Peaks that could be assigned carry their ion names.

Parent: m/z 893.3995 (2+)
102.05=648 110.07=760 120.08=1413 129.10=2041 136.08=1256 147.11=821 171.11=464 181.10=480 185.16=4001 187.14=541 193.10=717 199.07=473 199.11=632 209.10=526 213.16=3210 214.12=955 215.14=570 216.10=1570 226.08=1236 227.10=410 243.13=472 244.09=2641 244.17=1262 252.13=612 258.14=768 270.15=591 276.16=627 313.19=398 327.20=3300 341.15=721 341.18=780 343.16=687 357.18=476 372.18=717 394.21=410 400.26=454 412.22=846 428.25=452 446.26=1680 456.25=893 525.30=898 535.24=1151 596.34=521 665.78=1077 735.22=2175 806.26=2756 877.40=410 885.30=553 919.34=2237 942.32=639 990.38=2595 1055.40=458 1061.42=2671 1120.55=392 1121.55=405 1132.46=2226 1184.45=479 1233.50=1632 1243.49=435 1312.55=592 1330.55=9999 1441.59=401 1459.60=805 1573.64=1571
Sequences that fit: no reliable match
Precursor neutral mass: 1784.784 Da

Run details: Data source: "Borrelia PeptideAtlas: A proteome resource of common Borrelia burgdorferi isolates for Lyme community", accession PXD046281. The sample was prepared from Borreliella burgdorferi. Recorded for this sample: run type: fraction series; strain: B31-5A4; extract: total proteome, high pH reversed-phase fractionation; fraction: fraction 1.